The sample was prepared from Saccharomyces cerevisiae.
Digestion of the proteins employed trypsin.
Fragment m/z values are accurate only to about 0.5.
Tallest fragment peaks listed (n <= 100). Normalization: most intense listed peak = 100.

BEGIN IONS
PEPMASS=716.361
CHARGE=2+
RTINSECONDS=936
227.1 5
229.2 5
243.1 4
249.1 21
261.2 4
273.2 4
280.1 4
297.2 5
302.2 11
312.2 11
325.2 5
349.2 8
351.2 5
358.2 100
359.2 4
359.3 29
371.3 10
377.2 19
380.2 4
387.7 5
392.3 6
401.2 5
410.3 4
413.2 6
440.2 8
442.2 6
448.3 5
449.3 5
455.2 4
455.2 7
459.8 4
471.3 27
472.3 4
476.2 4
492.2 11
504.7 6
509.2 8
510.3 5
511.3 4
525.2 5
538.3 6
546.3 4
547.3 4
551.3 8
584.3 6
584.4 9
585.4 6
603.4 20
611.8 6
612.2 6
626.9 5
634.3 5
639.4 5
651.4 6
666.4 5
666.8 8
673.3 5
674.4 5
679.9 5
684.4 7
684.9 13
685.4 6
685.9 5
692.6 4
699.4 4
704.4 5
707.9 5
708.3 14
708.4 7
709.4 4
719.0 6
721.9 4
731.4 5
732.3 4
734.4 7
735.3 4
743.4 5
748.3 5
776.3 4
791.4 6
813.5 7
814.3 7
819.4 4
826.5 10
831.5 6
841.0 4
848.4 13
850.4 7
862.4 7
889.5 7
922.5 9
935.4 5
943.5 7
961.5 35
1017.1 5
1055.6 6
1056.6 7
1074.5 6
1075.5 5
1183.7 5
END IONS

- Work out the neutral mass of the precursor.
  It is 1430.707 Da, since (m/z − 1.00728) × 2 gives that value.

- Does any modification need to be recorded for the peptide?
  Yes, report oxidation on M2.

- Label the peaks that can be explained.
  y2 +NK 261.2
y3 +P 358.2
y4 +I 471.3
y5 +L 584.4
y6 +D 699.4
y9 +DQL 1055.6
y10 +Q 1183.7
b2 +TM[Oxidation] 249.1
b3 +Q 377.2
b4 +D 492.2
b7 +QLD 848.4
b8 +L 961.5
b9 +I 1074.5
y2-18 243.1
y8-18 922.5
b5-17 603.4
b8-18 943.5
b9-18 1056.6
a3 349.2
prec-17(2+) 708.3
y4+i 472.3
b9+i 1075.5

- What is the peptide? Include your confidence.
  TM[Oxidation]QDQLDLIPNK
Probability correct: 0.99
Other contenders: none